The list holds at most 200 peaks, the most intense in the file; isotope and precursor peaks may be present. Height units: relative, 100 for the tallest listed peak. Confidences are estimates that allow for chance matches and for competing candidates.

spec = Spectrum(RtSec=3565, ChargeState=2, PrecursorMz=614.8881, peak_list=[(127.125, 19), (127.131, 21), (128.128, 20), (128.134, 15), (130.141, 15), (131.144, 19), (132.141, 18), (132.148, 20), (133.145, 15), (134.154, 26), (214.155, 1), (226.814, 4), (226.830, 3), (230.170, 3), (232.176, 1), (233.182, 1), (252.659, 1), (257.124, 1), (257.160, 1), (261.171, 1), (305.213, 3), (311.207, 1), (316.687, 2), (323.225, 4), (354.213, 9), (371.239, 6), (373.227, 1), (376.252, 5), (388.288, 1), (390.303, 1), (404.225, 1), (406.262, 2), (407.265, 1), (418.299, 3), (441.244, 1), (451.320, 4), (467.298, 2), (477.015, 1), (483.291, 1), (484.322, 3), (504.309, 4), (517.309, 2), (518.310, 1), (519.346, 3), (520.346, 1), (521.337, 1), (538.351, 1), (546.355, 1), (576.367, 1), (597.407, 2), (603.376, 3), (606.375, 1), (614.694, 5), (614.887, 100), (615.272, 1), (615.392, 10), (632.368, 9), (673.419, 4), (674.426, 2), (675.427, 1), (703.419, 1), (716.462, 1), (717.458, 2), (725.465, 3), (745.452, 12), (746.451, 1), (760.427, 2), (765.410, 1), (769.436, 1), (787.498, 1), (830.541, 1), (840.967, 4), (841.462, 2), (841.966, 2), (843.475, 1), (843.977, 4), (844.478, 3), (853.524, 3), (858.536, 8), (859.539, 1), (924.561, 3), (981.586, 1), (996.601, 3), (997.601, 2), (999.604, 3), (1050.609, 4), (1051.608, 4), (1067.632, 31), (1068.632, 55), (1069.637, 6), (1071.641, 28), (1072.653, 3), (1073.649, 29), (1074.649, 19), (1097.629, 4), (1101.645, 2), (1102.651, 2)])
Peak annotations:
ion	m/z
y3	371.24
y4	484.32
y5	597.41
y6	725.47
y7	853.52
b1	376.25
b2	504.31
b3	632.37
b4	745.45
b5	858.54
y2-NH3	257.16
y3-NH3	354.21
y4-NH3	467.30
a4	717.46
a5	830.54
parent-NH3²⁺	606.38
parent²⁺	614.89
internal QQLL	483.29
intact tag	305.21
reporter ion	127.13
reporter ion	127.13
reporter ion	128.13
reporter ion	128.13
reporter ion	130.14
reporter ion	131.14
reporter ion	132.14
reporter ion	132.15
reporter ion	133.15
reporter ion	134.15
parent²⁺ M+1	615.39
b4 M+1	746.45
b5 M+1	859.54
Hits:
1. (+304.21)-AQQLLPVR (99%)
Modified residues: a TMTpro tag on the N-terminus
Monoisotopic mass: 1227.7624 Da
Precursor error: -0.6 ppm
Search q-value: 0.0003
From protein: PilC bacterial type II secretion system protein (pilC, Q6MMW2)
Location: 34-41
Residues the ladder does not order: P6-R8

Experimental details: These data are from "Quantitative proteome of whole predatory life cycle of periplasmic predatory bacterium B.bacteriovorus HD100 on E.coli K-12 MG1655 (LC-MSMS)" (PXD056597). Sample source (organism): Bdellovibrio bacteriovorus HD100. Experimental condition: strain: HD100 and K-12 MG1655; material: cell pellet; genotype: wild type; medium: Ca/HEPES buffer. Enzyme: trypsin. Measurements were performed with Orbitrap Fusion Lumos as the instrument.